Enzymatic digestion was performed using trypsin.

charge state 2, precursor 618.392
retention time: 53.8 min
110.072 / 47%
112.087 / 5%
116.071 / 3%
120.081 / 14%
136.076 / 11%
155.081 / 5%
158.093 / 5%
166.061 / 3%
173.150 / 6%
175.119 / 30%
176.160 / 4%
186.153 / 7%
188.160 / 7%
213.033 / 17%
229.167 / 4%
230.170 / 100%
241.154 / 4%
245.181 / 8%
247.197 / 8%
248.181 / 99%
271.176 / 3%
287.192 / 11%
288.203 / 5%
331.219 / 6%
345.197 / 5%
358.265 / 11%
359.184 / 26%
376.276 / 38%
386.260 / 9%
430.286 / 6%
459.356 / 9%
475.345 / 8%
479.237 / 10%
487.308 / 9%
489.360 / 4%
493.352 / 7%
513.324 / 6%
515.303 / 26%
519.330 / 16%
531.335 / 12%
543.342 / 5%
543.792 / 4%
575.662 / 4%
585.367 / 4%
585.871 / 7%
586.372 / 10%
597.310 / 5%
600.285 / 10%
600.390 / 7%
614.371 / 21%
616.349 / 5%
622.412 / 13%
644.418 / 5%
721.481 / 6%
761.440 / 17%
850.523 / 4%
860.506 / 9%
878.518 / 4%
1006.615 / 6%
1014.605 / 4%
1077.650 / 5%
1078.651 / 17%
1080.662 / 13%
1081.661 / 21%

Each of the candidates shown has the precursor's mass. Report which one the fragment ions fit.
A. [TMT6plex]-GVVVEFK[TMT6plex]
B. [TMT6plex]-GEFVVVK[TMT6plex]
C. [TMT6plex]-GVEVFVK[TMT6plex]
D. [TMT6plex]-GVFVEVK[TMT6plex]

Choice C, [TMT6plex]-GVEVFVK[TMT6plex]. Matched b and y ions: 5 for A, 5 for B, 11 for C and 7 for D.

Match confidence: 99%
Fragment assignments: 230.17 intact tag, 376.28 y(1), 515.30 b(3), 614.37 b(4), 761.44 b(5), 120.08 immonium F, 622.41 y(3), 358.27 a(2), 287.19 b(1), 586.37 a(4), 487.31 a(3), 386.26 b(2), 860.51 b(6), 475.35 y(2), 721.48 y(4), 850.52 y(5)